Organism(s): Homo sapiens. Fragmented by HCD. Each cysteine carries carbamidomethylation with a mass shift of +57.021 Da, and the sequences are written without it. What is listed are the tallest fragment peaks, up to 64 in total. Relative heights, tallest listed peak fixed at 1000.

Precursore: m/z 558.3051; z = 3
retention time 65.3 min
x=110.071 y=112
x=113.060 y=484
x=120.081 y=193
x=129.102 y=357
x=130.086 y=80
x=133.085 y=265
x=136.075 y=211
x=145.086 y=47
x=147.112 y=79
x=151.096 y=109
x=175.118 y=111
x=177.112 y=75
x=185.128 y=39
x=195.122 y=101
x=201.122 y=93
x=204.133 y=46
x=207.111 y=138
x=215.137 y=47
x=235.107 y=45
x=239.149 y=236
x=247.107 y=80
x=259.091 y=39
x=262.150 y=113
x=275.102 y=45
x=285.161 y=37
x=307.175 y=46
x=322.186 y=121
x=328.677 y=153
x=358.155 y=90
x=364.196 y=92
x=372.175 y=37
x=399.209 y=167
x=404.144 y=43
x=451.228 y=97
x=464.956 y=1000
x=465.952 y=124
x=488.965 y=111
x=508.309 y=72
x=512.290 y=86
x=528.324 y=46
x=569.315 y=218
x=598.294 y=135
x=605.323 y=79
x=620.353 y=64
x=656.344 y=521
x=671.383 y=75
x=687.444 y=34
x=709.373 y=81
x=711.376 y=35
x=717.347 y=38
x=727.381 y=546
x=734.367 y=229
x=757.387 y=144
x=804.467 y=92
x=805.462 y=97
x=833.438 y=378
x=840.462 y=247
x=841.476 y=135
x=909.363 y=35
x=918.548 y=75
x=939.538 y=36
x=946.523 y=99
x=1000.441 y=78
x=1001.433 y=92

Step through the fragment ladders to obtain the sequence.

Precursor neutral mass is 1671.893 Da (m/z 558.3051, charge state 3+).

y series, read from the C-terminus, beginning at water plus a proton (19.018):
y1 175.118: +156.100 = R
y2 262.150: +87.032 = S
y3 399.209: +137.059 = H
y4 512.290: +113.081 = L/I
y5 569.315: +57.025 = G
y6 656.344: +87.029 = S
y7 727.381: +71.037 = A
y8 840.462: +113.081 = L/I
y9 939.538: +99.076 = V
From the last y ion to the whole peptide (MH+): 733.36 = a gap of unknown composition

From the N-terminus, the b series, with one proton (1.007) as its origin:
b(n) 605.323: +604.316 = a gap of unknown composition
b(n) 734.367: +129.044 = E
b(n) 833.438: +99.071 = V
b(n) 946.523: +113.085 = L/I

That gives {604.316}EVLASGLHSR; these steps do not settle the rest. Leu and Ile weigh the same, so both are written L.

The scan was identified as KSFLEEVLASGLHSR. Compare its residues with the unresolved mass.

604.316: KSFLE, 604.322 by calculation
The peptide's calculated mass is 1671.894 Da.

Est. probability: 99%
Peak annotations: 175.118 y(1) +R, 262.150 y(2) +S, 399.209 y(3) +H, 512.290 y(4) +L, 569.315 y(5) +G, 285.161 y(5)^2+, 656.344 y(6) +S, 328.677 y(6)^2+, 727.381 y(7) +A, 364.196 y(7)^2+, 840.462 y(8) +L, 939.538 y(9) +V, 605.323 b(5), 734.367 b(6) +E, 833.438 b(7) +V, 946.523 b(8) +L, 709.373 y(7)-H2O, 717.347 b(6)-NH3, 372.175 internal LEE, 110.071 immonium H, 120.081 immonium F